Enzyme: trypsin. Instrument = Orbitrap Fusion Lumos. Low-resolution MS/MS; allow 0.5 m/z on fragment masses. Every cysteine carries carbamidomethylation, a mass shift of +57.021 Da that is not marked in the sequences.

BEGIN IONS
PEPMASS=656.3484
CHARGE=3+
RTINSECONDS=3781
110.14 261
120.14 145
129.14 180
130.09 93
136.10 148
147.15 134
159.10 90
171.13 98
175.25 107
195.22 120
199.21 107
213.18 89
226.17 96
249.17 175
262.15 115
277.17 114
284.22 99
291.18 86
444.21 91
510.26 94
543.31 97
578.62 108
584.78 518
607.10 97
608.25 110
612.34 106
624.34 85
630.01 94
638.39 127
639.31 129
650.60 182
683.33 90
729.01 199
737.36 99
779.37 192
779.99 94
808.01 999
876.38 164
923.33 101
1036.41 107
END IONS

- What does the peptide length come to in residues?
  Residues: 19.

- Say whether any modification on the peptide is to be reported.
  Negative.

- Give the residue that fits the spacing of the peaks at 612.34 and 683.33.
  The gap comes to 70.99. The residue that fits is alanine (A), residue mass 71.04.

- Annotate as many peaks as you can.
  175.25 → y1
612.34 → y5
683.33 → y6
729.01 → y14^2
808.01 → y16^2
876.38 → y17^2
584.78 → y17^3
779.37 → y15^2 or y7-17
650.60 → p-18^3
110.14 → Imm-H

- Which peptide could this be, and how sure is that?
  NTHGTGCTLSAALAALRPR
Reliability: secure, 99%
Also possible: n/a

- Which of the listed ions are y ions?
  y1, y5, y6, y14, y16 and y17.

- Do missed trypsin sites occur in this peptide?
  No.

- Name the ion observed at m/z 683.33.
  The signal at m/z 683.33 corresponds to y6, namely the last 6 residues (AALRPR), charge 1+.

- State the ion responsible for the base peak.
  Ion y16^2 is the peak at m/z 808.01: the last 16 residues (GTGCTLSAALAALRPR), charge 2+.